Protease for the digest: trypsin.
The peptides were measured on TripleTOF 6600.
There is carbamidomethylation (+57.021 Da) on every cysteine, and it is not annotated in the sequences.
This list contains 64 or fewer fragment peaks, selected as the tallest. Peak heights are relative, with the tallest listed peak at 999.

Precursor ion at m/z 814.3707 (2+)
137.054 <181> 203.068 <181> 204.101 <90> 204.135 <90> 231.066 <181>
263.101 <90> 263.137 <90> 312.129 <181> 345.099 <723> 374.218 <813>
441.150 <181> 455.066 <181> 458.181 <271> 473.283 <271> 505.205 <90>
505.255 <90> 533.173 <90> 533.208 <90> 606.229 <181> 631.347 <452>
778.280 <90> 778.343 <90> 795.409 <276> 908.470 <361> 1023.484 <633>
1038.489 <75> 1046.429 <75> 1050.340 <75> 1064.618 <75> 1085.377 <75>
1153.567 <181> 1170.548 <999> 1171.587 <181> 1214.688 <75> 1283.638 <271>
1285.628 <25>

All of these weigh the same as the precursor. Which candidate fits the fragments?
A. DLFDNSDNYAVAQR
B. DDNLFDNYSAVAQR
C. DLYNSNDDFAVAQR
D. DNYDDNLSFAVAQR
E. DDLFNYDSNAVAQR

Answer: B
Matched b and y fragment ions: 3 for A, 9 for B, 2 for C, 2 for D and 3 for E.

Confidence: 99%
Peak labels:
1170.548	y(10)
374.218	y(3)
345.099	b(3)
1023.484	y(9)
631.347	y(6)
908.470	y(8)
458.181	b(4)
473.283	y(4)
1283.638	y(11)
203.068	a(2)
263.101	int(FD)